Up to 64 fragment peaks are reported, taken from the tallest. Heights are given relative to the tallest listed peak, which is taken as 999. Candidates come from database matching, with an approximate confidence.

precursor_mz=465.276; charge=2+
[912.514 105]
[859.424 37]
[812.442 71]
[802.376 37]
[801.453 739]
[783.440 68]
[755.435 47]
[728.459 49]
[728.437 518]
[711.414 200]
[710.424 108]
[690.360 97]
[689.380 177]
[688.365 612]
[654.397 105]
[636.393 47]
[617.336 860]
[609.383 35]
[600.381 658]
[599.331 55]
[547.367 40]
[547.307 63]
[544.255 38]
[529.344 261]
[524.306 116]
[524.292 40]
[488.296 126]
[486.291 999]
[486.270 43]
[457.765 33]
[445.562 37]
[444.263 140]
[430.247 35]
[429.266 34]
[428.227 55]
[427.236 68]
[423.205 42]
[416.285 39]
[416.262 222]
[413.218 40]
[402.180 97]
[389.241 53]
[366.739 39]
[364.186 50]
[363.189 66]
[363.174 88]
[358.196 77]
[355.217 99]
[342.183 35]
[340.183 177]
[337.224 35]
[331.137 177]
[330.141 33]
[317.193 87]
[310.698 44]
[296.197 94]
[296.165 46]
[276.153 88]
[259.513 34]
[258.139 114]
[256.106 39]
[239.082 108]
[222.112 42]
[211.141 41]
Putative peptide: KLAMPLEK 0.99
PTMs: none; Calculated mass: 928.5416 Da; Share of listed intensity explained: 46%; Stretches of unproven order: none
Peak labels: y2 276.153, y3 389.241, y4 486.291, y5 617.336, y6 688.365, y7 801.453, b4 444.263, b6 654.397, b7 783.440, y5-H2O 599.331, b3-NH3 296.197, b4-NH3 427.236, b5-NH3 524.292, b6-H2O 636.393, internal MPL 342.183, internal LAMP 413.218

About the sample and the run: Source organism: Caulobacter vibrioides NA1000. Conditions of this sample: strain: NA1000; medium: PYE. Proteolysis was carried out with trypsin. The experiment used timsTOF Pro as its mass spectrometer.